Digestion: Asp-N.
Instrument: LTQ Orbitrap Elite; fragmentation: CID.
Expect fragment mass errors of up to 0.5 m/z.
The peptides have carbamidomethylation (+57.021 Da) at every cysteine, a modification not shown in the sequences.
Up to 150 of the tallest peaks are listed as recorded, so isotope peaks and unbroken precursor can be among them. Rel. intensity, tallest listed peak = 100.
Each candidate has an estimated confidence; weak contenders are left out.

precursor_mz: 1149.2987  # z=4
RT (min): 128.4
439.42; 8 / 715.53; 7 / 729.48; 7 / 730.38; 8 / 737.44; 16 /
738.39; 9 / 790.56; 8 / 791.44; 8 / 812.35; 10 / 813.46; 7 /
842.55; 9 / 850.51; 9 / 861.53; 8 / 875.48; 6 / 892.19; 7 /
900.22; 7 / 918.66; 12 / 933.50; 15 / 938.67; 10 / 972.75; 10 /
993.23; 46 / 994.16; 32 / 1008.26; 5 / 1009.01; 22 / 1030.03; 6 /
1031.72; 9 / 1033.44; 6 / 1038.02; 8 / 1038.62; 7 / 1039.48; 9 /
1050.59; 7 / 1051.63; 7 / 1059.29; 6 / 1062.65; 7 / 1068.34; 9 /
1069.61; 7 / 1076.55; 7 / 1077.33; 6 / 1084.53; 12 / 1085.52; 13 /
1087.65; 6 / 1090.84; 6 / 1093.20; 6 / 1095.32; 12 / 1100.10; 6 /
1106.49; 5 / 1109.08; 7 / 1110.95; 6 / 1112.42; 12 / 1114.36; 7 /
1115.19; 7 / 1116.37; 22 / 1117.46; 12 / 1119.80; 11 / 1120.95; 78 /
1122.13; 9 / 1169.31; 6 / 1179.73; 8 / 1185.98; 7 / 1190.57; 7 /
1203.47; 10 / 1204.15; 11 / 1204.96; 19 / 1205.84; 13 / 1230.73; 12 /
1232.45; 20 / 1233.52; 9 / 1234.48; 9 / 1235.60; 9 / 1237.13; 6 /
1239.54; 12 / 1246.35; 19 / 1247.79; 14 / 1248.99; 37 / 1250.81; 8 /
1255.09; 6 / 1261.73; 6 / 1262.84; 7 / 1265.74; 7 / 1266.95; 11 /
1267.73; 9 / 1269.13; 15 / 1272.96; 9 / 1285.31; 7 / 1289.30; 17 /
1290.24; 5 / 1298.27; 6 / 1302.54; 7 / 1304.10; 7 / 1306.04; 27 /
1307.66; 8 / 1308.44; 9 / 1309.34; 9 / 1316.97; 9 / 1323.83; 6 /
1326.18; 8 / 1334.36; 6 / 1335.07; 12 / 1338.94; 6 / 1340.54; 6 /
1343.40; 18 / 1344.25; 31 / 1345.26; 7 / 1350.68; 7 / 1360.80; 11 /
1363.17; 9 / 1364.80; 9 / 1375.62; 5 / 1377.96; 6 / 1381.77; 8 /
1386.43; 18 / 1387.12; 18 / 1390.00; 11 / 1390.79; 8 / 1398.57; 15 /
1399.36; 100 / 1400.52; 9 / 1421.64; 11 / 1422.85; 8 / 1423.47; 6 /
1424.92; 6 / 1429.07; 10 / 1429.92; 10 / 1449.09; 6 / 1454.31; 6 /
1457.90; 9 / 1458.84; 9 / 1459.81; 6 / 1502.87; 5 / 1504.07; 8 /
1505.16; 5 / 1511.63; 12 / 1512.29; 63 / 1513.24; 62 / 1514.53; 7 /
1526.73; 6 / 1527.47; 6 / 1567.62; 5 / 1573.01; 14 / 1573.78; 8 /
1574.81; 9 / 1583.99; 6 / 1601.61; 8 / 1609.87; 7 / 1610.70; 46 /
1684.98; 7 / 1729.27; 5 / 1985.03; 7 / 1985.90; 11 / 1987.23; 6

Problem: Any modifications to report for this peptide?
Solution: No modification to report.

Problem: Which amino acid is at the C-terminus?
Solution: Tyrosine, written Y.

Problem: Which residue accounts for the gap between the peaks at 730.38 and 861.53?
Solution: The spacing comes out at 131.15. That corresponds to methionine (M), residue mass 131.04.

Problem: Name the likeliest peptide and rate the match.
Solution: DPLLKYMEEEKPVPEPYEYGSDGPECLYSFLKKFGYIY
How sure: 0.99

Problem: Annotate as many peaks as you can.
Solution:
- 439.42: b4
- 730.38: b6
- 737.44: b12²⁺
- 790.56: y6
- 861.53: b7
- 918.66: y7
- 993.23: y16²⁺
- 1031.72: y8
- 1116.37: y28³⁺
- 1204.15: y20²⁺
- 1204.96: b20²⁺
- 1265.74: y10
- 1289.30: y32³⁺
- 1334.36: b23²⁺
- 1343.40: y33³⁺
- 1360.80: b34³⁺
- 1398.57: y23²⁺
- 1511.63: y25²⁺
- 1574.81: b27-H2O²⁺
- 1609.87: y27²⁺
- 1985.03: y16
- 1985.90: y16+i

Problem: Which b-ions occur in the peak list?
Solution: b4, b6, b7, b12, b20, b23 and b34.

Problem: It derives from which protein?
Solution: Glucose-6-phosphate 1-dehydrogenase (zwf1, O00091), residues 446 to 483.